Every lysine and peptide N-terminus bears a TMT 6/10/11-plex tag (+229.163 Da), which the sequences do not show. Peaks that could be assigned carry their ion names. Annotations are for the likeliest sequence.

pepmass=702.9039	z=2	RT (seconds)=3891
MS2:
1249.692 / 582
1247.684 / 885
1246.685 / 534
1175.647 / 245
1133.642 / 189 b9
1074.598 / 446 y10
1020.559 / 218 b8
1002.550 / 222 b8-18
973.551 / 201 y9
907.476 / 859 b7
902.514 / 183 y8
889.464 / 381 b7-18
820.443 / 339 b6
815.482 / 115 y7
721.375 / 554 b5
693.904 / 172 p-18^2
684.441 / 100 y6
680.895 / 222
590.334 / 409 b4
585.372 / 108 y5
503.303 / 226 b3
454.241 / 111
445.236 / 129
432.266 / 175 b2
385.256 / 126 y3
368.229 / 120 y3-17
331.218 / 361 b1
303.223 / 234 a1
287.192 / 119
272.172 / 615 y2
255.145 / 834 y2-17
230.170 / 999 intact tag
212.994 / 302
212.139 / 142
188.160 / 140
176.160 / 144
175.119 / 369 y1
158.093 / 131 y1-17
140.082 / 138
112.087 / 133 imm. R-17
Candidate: TTASMVSILPR 99%
Formula: C58[13C]4H110N15[15N]O18S; Explained intensity: 70%; Bonds covered: 10 of 10; From protein: Secernin-2 (SCRN2, F7BCV1); Location: 293-303; Protein's organism: Equus caballus

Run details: Source organism: Equus caballus. The sample: strain: Warmblood; material: gluteus medius muscle; mixed groups: myofibrillar myopathy and control horses in one TMT10 set; extract: RIPA buffer protein extract, tryptic peptides. The sample was digested using trypsin. Spectrometer: Q Exactive HF.